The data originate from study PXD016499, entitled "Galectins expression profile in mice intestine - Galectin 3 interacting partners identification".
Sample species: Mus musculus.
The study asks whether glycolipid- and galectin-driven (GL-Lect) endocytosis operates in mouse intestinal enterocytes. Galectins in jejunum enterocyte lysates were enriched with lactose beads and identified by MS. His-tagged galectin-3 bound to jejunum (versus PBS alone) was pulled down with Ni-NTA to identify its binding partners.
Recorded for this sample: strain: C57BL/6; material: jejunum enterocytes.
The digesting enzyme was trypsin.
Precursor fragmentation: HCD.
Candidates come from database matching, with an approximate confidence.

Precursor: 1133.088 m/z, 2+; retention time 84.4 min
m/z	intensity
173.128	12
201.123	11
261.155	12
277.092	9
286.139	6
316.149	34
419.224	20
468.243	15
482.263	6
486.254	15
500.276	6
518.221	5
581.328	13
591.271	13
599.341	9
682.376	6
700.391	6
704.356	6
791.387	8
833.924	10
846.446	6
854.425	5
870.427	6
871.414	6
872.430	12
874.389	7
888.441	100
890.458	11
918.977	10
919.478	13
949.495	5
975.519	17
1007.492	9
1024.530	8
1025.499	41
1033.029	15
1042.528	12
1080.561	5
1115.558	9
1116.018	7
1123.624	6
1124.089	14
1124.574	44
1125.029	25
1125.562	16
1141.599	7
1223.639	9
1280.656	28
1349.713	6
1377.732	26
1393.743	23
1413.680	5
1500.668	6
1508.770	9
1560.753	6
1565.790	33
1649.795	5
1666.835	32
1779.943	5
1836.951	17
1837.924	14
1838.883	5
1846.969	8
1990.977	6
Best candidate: TVDLGLTGDLGVVHPSLGDSANK
Match confidence: near certain
Other possibilities: none close
PTMs: none
Molecular formula: C97H161N27O35
Intensity explained: 81%
Bond coverage: 18 of 22
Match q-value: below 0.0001
Stretches of unproven order: T1-V2, G18-D19, S20-A21, N22-K23
Ion assignments:
* 173.128 = a2
* 201.123 = b2
* 261.155 = y2
* 286.139 = int DLG
* 316.149 = b3
* 419.224 = y4
* 468.243 = b5-H2O
* 486.254 = b5
* 581.328 = b6-H2O
* 591.271 = y6
* 599.341 = b6
* 682.376 = b7-H2O
* 700.391 = b7
* 704.356 = y7
* 791.387 = y8
* 833.924 = y17++
* 854.425 = b9-H2O
* 870.427 = y9-H2O
* 871.414 = y9-NH3
* 872.430 = b9
* 888.441 = y9
* 890.458 = y18++
* 918.977 = y19++
* 919.478 = y19++ 13C
* 975.519 = y20++
* 1007.492 = y10-H2O
* 1024.530 = b11-H2O
* 1025.499 = y10
* 1033.029 = y21++
* 1042.528 = b11
* 1124.089 = precursor-H2O++
* 1124.574 = y11
* 1141.599 = b12
* 1223.639 = y12
* 1280.656 = y13
* 1377.732 = b14
* 1393.743 = y14
* 1508.770 = y15
* 1565.790 = y16
* 1649.795 = y17-NH3
* 1666.835 = y17
* 1836.951 = y19
* 1846.969 = b19